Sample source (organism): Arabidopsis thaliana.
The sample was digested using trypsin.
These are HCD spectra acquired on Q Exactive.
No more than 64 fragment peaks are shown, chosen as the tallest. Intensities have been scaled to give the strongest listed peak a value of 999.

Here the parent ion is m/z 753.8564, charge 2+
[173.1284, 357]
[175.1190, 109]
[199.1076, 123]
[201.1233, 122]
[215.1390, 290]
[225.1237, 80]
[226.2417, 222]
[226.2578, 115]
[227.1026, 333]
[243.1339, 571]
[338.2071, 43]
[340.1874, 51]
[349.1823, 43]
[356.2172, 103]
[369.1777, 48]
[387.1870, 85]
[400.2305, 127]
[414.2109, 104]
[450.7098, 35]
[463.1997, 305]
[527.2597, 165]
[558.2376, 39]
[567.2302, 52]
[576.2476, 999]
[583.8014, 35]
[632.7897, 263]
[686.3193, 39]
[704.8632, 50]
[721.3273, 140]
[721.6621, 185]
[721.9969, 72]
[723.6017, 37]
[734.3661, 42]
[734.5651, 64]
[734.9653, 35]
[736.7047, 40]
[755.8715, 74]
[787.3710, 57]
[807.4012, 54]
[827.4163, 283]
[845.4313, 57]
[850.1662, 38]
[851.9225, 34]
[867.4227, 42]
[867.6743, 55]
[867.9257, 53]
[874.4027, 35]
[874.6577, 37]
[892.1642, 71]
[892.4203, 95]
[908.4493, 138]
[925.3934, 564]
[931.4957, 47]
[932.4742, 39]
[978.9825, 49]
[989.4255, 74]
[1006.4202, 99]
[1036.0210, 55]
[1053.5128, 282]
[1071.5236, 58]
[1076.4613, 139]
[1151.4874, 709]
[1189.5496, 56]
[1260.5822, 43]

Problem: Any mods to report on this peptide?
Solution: Yes. Modification entry: phosphorylation on S9.

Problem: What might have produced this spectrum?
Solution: ELLPEPFNS(ph)PQR (99%)

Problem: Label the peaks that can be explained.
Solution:
mz,ion
175.12,y1
400.23,y3
567.23,y4
925.39,y7
463.20,y7²⁺
1151.49,y9
576.25,y9²⁺
632.79,y10²⁺
243.13,b2
356.22,b3
827.42,y7-H3PO4
414.21,y7-H3PO4²⁺
1053.51,y9-H3PO4
527.26,y9-H3PO4²⁺
583.80,y10-H3PO4²⁺
225.12,b2-H2O
338.21,b3-H2O
215.14,a2
704.86,precursor-H3PO4²⁺
199.11,internal-PE-CO
227.10,internal-PE
340.19,internal-LPE

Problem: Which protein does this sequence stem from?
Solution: CDT1-like protein b (CDT1B, Q9M1S9), residues 172 to 183; it is shared, with other genes numbering 2.

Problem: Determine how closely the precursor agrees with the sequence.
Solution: m/z (calc) = 753.8531; error = +4.4 ppm.

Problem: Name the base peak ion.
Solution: The peak at m/z 576.2476 is y9²⁺: the last 9 residues (PEPFNSPQR), charge 2+.

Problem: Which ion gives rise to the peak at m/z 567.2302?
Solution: It is y4 at m/z 567.2302: the last 4 residues (SPQR), charge 1+.